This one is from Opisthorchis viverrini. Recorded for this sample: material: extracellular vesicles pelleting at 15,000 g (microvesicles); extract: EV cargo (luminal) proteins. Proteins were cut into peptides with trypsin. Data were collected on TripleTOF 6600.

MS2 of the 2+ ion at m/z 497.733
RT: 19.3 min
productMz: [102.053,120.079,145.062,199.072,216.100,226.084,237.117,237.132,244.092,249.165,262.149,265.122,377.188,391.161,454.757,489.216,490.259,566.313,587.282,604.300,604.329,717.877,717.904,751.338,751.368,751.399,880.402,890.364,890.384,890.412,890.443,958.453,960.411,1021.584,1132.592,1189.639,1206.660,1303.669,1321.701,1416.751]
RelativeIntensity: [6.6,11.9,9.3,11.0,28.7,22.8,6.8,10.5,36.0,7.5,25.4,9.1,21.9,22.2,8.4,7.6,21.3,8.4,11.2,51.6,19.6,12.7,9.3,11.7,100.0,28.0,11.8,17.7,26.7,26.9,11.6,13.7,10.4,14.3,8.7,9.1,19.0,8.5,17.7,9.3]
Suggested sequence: NEFNLDSR
Match confidence: 99%
PTMs: none | Calculated mass: 993.4516 Da | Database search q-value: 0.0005 | Precursor neutral mass: 993.451 Da
Fragment annotation:
102.05	immonium E
120.08	immonium F
237.12	y4-NH3++
244.09	b2
262.15	y2
391.16	b3
489.22	precursor-NH3++
490.26	y4
604.30	y5
751.37	y6
880.40	y7